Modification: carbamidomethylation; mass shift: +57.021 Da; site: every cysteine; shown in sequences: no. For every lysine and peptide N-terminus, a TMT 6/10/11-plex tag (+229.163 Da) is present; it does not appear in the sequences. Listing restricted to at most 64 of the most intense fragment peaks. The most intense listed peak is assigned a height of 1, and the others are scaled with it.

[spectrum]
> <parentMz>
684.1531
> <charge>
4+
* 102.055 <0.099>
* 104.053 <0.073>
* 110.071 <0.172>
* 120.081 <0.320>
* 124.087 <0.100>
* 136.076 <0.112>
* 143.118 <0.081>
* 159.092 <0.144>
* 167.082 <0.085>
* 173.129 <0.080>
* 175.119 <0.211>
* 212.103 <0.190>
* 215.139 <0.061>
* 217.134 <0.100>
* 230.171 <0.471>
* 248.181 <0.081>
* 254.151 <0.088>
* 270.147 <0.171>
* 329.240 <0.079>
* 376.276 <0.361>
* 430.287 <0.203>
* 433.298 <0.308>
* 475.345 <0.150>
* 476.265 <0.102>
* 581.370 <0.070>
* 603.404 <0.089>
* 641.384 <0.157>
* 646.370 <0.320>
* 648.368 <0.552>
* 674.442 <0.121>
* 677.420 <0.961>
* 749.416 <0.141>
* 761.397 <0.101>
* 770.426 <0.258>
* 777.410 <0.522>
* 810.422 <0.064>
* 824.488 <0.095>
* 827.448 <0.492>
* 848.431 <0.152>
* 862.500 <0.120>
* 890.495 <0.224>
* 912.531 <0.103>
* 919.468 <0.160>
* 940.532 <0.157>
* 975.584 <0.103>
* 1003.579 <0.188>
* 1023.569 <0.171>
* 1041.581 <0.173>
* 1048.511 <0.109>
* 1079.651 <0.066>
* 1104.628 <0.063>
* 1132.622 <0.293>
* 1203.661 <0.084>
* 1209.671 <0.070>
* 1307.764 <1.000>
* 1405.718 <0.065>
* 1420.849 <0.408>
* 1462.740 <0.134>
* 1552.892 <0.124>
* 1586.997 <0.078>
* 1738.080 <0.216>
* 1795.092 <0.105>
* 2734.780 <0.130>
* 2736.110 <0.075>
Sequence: KLESYLDLMPNPSLAQVK
Certainty: 90%
PTMs: only the fixed ones
Calculated monoisotopic mass: 2732.5755 Da
Mass error: +2.8 ppm
Neutral mass: 2732.583 Da
Marked peaks: imm(E) 102.055, imm(M) 104.053, imm(Y) 136.076, intact tag 230.171, y1 376.276, y2 475.345, y3 603.404, y10-H2O++ 648.368, y4 674.442, b5 1079.651, b7 1307.764, b8 1420.849

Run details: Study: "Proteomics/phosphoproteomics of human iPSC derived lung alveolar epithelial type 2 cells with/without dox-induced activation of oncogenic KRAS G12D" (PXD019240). Taxon: Homo sapiens. Sample details: strain: iPSC line with NKX2-1 GFP and SFTPC tdTomato reporters; material: iPSC-derived alveolar epithelial type 2 cells; genotype: doxycycline-inducible KRAS G12D in AAVS1; extract: whole proteome; tmt mix: doxycycline vs vehicle. Protease used: trypsin. Instrument = Q Exactive HF-X. Charge deconvolution was applied to those fragments whose charge was readable.